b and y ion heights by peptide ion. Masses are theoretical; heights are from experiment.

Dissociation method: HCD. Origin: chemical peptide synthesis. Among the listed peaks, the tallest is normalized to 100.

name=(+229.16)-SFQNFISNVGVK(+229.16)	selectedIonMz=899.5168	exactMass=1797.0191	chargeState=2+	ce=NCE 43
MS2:
(317.202, 81) b1
(376.276, 100) y1
(464.271, 52) b2
(475.344, 21) y2
(532.366, 70) y3
(592.329, 61) b3
(631.434, 21) y4
(706.372, 93) b4
(745.477, 11) y5
(832.509, 32) y6
(853.441, 59) b5
(945.593, 12) y7
(966.525, 25) b6
(1053.557, 14) b7
(1167.600, 17) b8
(1323.689, 4) b10
(1422.758, 3) b11

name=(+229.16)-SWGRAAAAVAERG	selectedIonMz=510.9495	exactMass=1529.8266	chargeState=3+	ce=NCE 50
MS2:
(181.095, 13) y3 2+
(232.140, 77) y2
(317.202, 100) b1
(358.706, 29) b4 2+
(361.183, 16) y3
(429.743, 17) b6 2+
(432.220, 61) y4
(465.261, 68) b7 2+
(486.273, 11) y10 2+
(500.780, 72) b8 2+
(503.282, 47) b2
(531.289, 43) y5
(550.314, 18) b9 2+
(560.303, 45) b3
(602.326, 46) y6
(673.363, 44) y7
(744.400, 44) y8
(815.437, 45) y9
(929.515, 8) b7
(1000.553, 13) b8

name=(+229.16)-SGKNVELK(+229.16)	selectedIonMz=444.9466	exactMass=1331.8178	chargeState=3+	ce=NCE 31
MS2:
(251.663, 3) b3 2+
(308.684, 14) b4 2+
(358.219, 13) b5 2+
(376.276, 55) y1
(422.740, 3) b6 2+
(489.360, 74) y2
(502.319, 29) b3
(616.362, 29) b4
(618.402, 100) y3
(715.430, 4) b5
(717.471, 7) y4
(831.514, 1) y5
(844.473, 2) b6

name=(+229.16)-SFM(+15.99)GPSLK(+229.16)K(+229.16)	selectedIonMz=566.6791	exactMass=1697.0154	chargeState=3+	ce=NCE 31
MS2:
(317.202, 52) b1
(367.270, 19) y2 2+
(376.276, 58) y1
(423.812, 25) y3 2+
(464.271, 32) b2
(467.328, 3) y4 2+
(515.855, 48) y5 2+
(544.366, 100) y6 2+
(611.306, 18) b3
(617.883, 27) y7 2+
(661.881, 27) b8 2+
(668.328, 13) b4
(691.418, 46) y8 2+
(733.534, 15) y2
(846.618, 4) y3
(852.412, 7) b6
(933.650, 4) y4
(965.496, 4) b7
(1087.724, 4) y6

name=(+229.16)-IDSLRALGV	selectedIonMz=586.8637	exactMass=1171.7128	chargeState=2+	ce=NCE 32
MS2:
(118.086, 6) y1
(175.108, 30) y2
(288.192, 8) y3
(343.254, 38) b1
(359.229, 4) y4
(407.753, 71) b5 2+
(443.271, 16) b6 2+
(458.281, 100) b2
(499.813, 34) b7 2+
(515.330, 5) y5
(528.324, 28) b8 2+
(545.313, 21) b3
(628.414, 6) y6
(658.397, 12) b4
(715.446, 63) y7
(830.473, 27) y8

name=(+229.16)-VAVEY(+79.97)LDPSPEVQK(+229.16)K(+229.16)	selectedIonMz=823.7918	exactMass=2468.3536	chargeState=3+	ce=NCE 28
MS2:
(329.239, 4) b1
(376.276, 2) y1
(400.276, 3) b2
(431.300, 1) y3 2+
(480.834, 4) y4 2+
(499.344, 3) b3
(593.882, 12) y6 2+
(628.387, 2) b4
(685.924, 100) y8 2+
(743.438, 1) y9 2+
(871.416, 1) b5
(1071.068, 1) y14 2+
(1099.527, 16) b7

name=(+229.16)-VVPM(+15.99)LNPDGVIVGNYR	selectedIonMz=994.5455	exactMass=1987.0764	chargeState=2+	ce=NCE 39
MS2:
(175.119, 9) y1
(329.239, 100) b1
(338.182, 3) y2
(428.307, 66) b2
(452.225, 1) y3
(509.247, 6) y4
(525.360, 2) b3
(672.395, 2) b4
(721.399, 2) y6
(820.468, 1) y7
(877.489, 51) y8
(899.522, 3) b6
(992.516, 1) y9
(1089.569, 13) y10
(1203.612, 4) y11
(1316.696, 4) y12

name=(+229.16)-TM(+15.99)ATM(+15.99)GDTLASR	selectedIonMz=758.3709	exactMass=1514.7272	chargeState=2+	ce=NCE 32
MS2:
(175.119, 20) y1
(262.151, 4) y2
(331.218, 21) b1
(333.188, 4) y3
(446.272, 5) y4
(478.253, 5) b2
(547.320, 100) y5
(549.290, 6) b3
(650.338, 6) b4
(662.347, 2) y6
(719.368, 21) y7
(797.373, 3) b5
(866.404, 6) y8
(967.451, 6) y9
(969.422, 20) b7
(1038.488, 5) y10
(1070.470, 6) b8
(1183.554, 3) b9
(1185.524, 4) y11
(1254.591, 4) b10
(1341.623, 4) b11

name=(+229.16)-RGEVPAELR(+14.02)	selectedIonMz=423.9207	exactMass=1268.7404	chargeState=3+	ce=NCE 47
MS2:
(189.135, 100) y1
(193.639, 27) b1 2+
(222.150, 20) b2 2+
(286.671, 87) b3 2+
(300.179, 3) y5 2+
(302.219, 74) y2
(336.206, 18) b4 2+
(384.732, 27) b5 2+
(386.271, 6) b1
(414.235, 2) y7 2+
(420.250, 8) b6 2+
(431.261, 8) y3
(443.293, 5) b2
(484.772, 2) b7 2+
(502.298, 23) y4
(572.335, 17) b3
(599.351, 18) y5
(671.404, 5) b4
(698.420, 2) y6
(768.457, 1) b5
(839.494, 2) b6
(884.484, 2) y8

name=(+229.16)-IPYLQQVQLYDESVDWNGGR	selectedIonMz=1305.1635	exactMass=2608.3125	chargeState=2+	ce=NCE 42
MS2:
(175.119, 15) y1
(232.140, 3) y2
(289.162, 9) y3
(343.254, 76) b1
(403.205, 9) y4
(440.307, 9) b2
(589.284, 100) y5
(603.370, 16) b3
(704.311, 6) y6
(716.454, 10) b4
(844.513, 6) b5
(890.411, 9) y8
(972.572, 6) b6
(1019.454, 20) y9
(1071.640, 2) b7
(1134.481, 4) y10
(1199.699, 1) b8
(1297.544, 4) y11
(1410.628, 2) y12
(1538.687, 1) y13

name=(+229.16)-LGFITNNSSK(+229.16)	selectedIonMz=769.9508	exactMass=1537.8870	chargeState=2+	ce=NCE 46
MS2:
(343.254, 58) b1
(376.276, 30) y1
(400.276, 100) b2
(463.308, 22) y2
(547.344, 84) b3
(550.340, 18) y3
(660.428, 20) b4
(664.383, 10) y4
(761.476, 5) b5
(778.426, 8) y5
(875.519, 6) b6
(879.473, 9) y6
(989.562, 3) b7
(992.557, 2) y7
(1196.647, 1) y9

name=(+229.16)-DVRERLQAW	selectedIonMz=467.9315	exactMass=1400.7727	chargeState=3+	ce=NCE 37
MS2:
(205.097, 19) y1
(276.134, 6) y2
(300.687, 3) b3 2+
(345.197, 100) b1
(365.208, 2) b4 2+
(443.259, 2) b5 2+
(444.266, 3) b2
(479.764, 2) y7 2+
(499.801, 17) b6 2+
(529.299, 81) y8 2+
(563.830, 4) b7 2+
(599.349, 2) b8 2+
(673.378, 2) y5
(802.421, 4) y6

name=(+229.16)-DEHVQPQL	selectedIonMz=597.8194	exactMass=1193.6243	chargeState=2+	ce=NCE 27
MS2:
(260.160, 5) y2
(345.197, 2) b1
(355.687, 3) b4 2+
(357.213, 100) y3
(419.716, 25) b5 2+
(468.243, 6) b6 2+
(474.240, 2) b2
(485.272, 4) y4
(532.272, 29) b7 2+
(611.299, 8) b3
(710.367, 14) b4
(838.426, 62) b5

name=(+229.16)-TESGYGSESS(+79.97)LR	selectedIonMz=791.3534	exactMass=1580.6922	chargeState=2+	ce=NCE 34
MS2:
(175.119, 100) y1
(288.203, 59) y2
(331.218, 36) b1
(460.260, 45) b2
(547.292, 18) b3
(604.314, 24) b4
(767.377, 27) b5
(824.399, 32) b6
(911.431, 33) b7
(1040.473, 75) b8
(1127.505, 6) b9